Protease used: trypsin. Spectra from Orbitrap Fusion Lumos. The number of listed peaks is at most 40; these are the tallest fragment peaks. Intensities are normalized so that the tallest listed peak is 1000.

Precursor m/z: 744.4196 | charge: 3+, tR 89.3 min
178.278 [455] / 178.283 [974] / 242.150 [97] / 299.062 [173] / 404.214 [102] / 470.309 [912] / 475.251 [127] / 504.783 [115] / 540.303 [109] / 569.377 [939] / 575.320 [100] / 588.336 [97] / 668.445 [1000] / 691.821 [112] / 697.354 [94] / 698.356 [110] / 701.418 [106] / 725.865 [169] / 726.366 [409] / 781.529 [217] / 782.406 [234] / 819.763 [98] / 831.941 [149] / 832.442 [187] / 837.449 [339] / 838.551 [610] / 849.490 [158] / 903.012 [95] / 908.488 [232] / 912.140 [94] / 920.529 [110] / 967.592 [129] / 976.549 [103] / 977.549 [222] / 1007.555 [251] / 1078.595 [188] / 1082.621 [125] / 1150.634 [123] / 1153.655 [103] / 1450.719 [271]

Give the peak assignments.
int(GIA) 242.15
y4 470.31
y5 569.38
b11^2 575.32
y6 668.45
b13^2 697.35
b14^2 725.87
y7 781.53
b15^2 782.41
b16^2 831.94
b16^2 13C 832.44
b7 837.45
y8 838.55
b8 908.49
y9 967.59
b9 1007.56
b10 1078.60
y10 1082.62
y11 1153.66
b14 1450.72

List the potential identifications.
- KFYDIGIAVAADEGLVVPVVR (prob. 99%)

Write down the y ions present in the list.
y4, y5, y6, y7, y8, y9, y10 and y11.

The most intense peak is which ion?
For m/z 668.445, the assignment is y6: the last 6 residues (VVPVVR), charge 1+.

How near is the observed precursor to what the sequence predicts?
Since the calculated m/z is 744.4193, the error works out to +0.4 ppm.